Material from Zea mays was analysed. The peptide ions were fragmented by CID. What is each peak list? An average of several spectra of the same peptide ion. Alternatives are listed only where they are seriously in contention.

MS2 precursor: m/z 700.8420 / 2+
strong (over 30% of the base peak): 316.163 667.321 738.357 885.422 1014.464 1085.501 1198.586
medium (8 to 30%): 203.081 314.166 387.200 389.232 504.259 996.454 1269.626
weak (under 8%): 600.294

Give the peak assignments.
m/z 203.08: b2+
m/z 314.17: int LAE
m/z 316.16: b3+
m/z 387.20: b4+
m/z 389.23: y3+
m/z 504.26: y4+
m/z 667.32: y5+
m/z 738.36: y6+
m/z 885.42: y7+
m/z 996.45: y8-H2O+
m/z 1014.46: y8+
m/z 1085.50: y9+
m/z 1198.59: y10+
m/z 1269.63: y11+

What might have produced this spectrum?
MALAEFAYDLEK (99%)